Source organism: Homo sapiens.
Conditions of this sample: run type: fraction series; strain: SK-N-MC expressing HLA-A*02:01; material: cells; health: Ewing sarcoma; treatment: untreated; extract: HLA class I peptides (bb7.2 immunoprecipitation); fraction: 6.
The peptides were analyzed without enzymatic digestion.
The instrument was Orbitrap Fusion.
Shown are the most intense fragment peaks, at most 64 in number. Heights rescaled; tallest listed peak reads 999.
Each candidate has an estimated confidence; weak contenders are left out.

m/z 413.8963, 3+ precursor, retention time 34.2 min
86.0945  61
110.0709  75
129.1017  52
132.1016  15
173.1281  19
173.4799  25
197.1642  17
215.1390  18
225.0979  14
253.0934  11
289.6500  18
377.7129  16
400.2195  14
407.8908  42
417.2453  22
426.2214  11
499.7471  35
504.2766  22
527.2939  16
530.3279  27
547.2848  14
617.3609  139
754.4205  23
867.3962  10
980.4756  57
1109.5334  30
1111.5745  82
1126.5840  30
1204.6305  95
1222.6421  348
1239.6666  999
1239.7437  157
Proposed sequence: KIEDHSIREL - secure, 99%
Mods: none
Elemental formula: C53H90N16O18
Calculated monoisotopic mass: 1238.6619 Da
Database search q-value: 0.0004
Source protein: Phosphoinositide 3-kinase regulatory subunit 4 (PIK3R4, Q99570)
Residues: 280-289
Species: Homo sapiens
Observed mass: 1238.667 Da
Order taken from the database: E3-D4, R8-E9
Fragment matches:
imm. L/I 86.0945
imm. H 110.0709
y1 132.1016
y6^2 377.7129
y3-17 400.2195
prec-18^3 407.8908
y3 417.2453
y7-18^2 426.2214
y8^2 499.7471
y4 530.3279
y9-18^2 547.2848
y5 617.3609
y6 754.4205
y8-18 980.4756
y9 1111.5745
prec 1239.6666